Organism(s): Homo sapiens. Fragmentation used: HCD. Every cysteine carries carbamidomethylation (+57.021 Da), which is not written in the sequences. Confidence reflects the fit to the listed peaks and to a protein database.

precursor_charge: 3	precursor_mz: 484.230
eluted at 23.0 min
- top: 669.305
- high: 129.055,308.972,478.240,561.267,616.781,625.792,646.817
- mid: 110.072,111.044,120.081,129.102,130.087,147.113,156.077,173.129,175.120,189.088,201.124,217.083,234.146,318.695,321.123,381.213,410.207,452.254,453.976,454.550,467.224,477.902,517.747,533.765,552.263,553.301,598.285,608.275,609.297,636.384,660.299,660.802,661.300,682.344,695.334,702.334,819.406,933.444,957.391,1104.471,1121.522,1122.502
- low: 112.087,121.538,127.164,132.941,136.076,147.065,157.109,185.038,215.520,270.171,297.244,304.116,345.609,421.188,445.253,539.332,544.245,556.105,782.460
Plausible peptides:
- ISESTNHETAFSK: probable, 90%
Modified residues: none; Molecular formula: C61H95N17O24; Bonds covered: 12 of 12; Protein: Potassium voltage-gated channel subfamily A member 10 (KCNA10, Q16322); Location: 53-65; Precursor neutral mass: 1449.668 Da; Stretches of unproven order: none
Ions assigned: 669.305 [y12 2+], 561.267 [y10 2+], 616.781 [y11-H2O 2+], 625.792 [y11 2+], 234.146 [y2], 129.102 [y1-H2O], 173.129 [a2], 661.300 [y12-NH3 2+ iso1], 189.088 [internal ST], 682.344 [y6], 201.124 [b2], 381.213 [y3], 660.802 [y12-NH3 2+], 147.113 [y1], 130.087 [y1-NH3], 819.406 [y7], 217.083 [internal SE], 110.072 [Imm-H], 553.301 [y5], 660.299 [y12-H2O 2+], 467.224 [y8 2+], 1121.522 [y10], 517.747 [y9 2+], 120.081 [Imm-F], 933.444 [y8], 452.254 [y4], 410.207 [y7 2+], 552.263 [y10-H2O 2+], 304.116 [internal SES]